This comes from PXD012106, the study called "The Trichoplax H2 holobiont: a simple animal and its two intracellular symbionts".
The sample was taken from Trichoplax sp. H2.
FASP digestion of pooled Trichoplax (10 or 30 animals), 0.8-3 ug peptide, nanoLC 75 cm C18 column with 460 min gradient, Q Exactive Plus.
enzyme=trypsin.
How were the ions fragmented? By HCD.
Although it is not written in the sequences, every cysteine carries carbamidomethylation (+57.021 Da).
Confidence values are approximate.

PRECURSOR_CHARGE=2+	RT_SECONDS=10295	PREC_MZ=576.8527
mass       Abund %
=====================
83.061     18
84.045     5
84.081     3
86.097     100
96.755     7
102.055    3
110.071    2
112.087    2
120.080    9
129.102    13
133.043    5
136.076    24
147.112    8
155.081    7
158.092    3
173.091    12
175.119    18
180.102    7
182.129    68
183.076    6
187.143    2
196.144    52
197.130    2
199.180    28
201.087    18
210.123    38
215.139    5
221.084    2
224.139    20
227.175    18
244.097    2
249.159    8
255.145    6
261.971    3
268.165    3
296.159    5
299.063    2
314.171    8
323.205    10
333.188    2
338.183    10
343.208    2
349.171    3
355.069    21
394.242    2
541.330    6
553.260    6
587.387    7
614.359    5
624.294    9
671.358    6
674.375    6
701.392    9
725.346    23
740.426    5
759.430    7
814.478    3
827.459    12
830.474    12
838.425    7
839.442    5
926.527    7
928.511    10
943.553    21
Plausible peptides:
  LLVSGAAPLSPK, fairly high
Molecular formula: C53H93N13O15
Precursor mass error: -0.5 ppm
Matched intensity: 27%
Bond coverage: 5 of 11
Protein: Long-chain-fatty-acid--CoA ligase (TRIADDRAFT_50825, B3S7J0)
Neutral mass: 1151.691 Da
Order not fixed by the main ion series: G5-A6, A7-P11
Labelled peaks: 84.081 (imm(K-NH3)), 86.097 (imm(L/I)), 129.102 (y1-H2O), 147.112 (y1), 199.180 (a2), 227.175 (b2), 314.171 (y3-NH3), 541.330 (b6), 740.426 (y8), 827.459 (y9), 926.527 (y10)
Probably mixed in: EALLTAGFSDK, charge 2, m/z 576.30; its peaks: 201.087 (b2), 349.171 (y3), 553.260 (y5), 624.294 (y6), 725.346 (y7), 838.425 (y8)